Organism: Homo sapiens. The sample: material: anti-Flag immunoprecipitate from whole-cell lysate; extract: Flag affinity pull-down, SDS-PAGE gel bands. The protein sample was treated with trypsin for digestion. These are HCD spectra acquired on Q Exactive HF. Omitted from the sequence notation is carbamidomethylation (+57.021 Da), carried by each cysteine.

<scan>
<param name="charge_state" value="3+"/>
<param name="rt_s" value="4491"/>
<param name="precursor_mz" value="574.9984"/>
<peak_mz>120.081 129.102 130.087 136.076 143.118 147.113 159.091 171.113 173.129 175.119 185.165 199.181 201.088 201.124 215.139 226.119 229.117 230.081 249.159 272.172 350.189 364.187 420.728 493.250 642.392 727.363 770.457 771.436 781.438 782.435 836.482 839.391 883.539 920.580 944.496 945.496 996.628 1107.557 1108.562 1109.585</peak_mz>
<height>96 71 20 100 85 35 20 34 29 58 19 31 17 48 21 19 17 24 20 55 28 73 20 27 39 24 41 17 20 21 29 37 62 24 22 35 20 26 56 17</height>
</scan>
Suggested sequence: HQQVPHILQGLLSPR
Posterior probability: 0.99
Modifications: none | Calculated monoisotopic mass: 1721.9689 Da | Share of listed intensity explained: 29% | Cleavages seen: 7 of 14 | Source protein: Serine/threonine-protein kinase SIK3 (SIK3, Q9Y2K2) | Taxon: Homo sapiens
Explained peaks: 364.187: b6 2+, 883.539: y8, 175.119: y1, 272.172: y2, 770.457: y7, 642.392: y6, 493.250: b4, 727.363: b6, 996.628: y9, 420.728: b7 2+